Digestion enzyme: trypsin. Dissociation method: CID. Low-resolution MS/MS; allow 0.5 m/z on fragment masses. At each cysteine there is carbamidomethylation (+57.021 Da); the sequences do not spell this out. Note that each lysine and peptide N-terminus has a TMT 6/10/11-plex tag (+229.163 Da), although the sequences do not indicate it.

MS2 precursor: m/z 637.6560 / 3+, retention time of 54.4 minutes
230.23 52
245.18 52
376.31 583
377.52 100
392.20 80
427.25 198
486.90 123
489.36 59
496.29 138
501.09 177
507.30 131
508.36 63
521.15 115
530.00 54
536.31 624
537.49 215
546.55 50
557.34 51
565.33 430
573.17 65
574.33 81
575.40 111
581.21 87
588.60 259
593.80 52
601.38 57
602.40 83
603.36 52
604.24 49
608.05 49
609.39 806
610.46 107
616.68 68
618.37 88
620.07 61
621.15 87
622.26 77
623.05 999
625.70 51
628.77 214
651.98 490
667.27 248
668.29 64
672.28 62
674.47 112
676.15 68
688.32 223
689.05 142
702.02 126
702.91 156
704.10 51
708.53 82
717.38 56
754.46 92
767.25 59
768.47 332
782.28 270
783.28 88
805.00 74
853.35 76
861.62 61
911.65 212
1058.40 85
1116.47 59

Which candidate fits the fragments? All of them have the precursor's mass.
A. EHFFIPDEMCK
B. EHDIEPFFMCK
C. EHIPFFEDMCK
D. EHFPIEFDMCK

Option: C; peptide: EHIPFFEDMCK.

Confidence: very strong
Peak identities: b8++ at 623.05, b3 at 609.39, y2 at 536.31, y1 at 376.31, y8++ at 651.98, b7++ at 565.33, b10++ at 768.47, y4 at 782.28, y3 at 667.27, b9++ or b4-H2O at 688.32, y2 iso1 at 537.49, b5++ at 427.25, b6++ at 501.09, b2 at 496.29, b3 iso1 at 610.46, y4 iso1 at 783.28, y6 at 1058.40, y9++ at 708.53, b5 at 853.35, y3 iso1 at 668.29, y6++ at 530.00